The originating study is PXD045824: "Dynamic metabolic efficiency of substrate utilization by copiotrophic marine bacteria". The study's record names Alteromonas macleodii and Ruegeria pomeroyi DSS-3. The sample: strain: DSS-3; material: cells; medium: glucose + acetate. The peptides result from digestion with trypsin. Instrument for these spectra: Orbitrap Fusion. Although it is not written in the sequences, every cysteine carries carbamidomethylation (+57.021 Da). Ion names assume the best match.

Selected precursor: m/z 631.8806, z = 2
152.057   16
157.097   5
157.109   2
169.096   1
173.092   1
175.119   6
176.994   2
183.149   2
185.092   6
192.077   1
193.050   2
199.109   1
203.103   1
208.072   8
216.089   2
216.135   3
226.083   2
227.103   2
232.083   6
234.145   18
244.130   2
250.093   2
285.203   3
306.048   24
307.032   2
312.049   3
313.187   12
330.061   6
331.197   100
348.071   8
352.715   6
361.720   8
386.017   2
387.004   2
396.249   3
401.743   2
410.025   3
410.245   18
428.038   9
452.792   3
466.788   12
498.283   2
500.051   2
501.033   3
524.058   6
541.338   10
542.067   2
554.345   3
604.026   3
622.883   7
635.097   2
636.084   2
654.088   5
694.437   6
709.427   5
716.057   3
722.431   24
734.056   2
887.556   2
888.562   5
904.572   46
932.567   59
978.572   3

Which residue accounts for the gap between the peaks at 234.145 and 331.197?
The peaks are 97.052 apart, matching proline (P) with residue mass 97.053.

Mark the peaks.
{"234.145": "y2 +SK", "331.197": "y3 +P", "541.338": "y5 +PL", "709.427": "y7 +PA", "978.572": "y10 +PAT", "285.203": "b2 +RK", "554.345": "b5 +PAT", "722.431": "b7 +PA", "361.720": "b7 2+", "410.245": "b8 2+ +P", "932.567": "b9 +L", "466.788": "b9 2+", "216.135": "y2-H2O", "313.187": "y3-H2O", "352.715": "b7-H2O 2+", "694.437": "a7", "904.572": "a9", "622.883": "parent-H2O 2+", "157.097": "int(PS-CO)", "169.096": "int(PA)", "173.092": "int(AT)", "185.092": "int(PS)", "199.109": "int(TP)"}

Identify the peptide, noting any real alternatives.
  RKPATPAPLPSK, probability 0.99